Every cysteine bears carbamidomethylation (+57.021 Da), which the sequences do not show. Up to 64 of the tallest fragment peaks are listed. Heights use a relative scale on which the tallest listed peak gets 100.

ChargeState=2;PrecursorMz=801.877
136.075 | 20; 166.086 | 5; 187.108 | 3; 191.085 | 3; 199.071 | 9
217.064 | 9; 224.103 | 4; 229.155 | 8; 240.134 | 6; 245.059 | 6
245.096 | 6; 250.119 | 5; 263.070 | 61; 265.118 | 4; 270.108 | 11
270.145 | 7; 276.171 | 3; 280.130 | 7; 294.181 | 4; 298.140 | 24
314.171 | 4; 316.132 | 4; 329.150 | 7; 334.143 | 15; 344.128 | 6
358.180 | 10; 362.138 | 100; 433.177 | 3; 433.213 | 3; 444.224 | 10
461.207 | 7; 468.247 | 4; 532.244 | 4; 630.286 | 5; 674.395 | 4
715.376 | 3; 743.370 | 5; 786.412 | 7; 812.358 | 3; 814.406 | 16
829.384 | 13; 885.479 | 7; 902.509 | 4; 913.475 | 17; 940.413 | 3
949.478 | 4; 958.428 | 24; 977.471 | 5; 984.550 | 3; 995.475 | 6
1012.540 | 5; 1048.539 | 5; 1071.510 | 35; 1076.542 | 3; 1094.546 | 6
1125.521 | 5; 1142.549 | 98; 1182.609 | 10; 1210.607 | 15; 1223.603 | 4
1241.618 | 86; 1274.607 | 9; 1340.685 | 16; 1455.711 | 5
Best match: M(+15.99)DVVAIERTNEYF
Estimated confidence: 99%
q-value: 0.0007
Precursor neutral mass: 1601.739 Da
Fragment ions: b(3) 362.138; y(9) 1142.549; y(10) 1241.618; b(2) 263.070; y(8) 1071.510; b(3)-CH4SO 298.140; y(7) 958.428; Imm-Y 136.075; y(11) 1340.685; a(3) 334.143; b(11)-CH4SO 1210.607; y(6) 829.384; b(11) 1274.607; b(2)-CH4SO 199.071; y(2) 329.150; b(4) 461.207; b(3)-H2O 344.128; b(2)-H2O 245.059; y(1) 166.086; y(9)-NH3 1125.521; y(12) 1455.711; b(5) 532.244; int DVV 314.171; b(5)-CH4SO 468.247; y(10)-H2O 1223.603; y(6)-NH3 812.358; a(4) 433.213; y(7)-H2O 940.413

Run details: Origin (species): Caenorhabditis elegans. Sample conditions: strain: syp-4::ha(ie29); gfp::cosa-1(meIs8); genotype: HA-tagged SYP-4, GFP-tagged COSA-1; material: meiotic nuclei from germline; time: young adult (48 hours after L1); medium: peptone-enriched nematode growth medium with E. coli OP50; treatment: bait: anti-HA antibody (SYP-4::HA); extract: anti-HA immunoprecipitation, in-gel digestion. Proteolytic enzyme: chymotrypsin.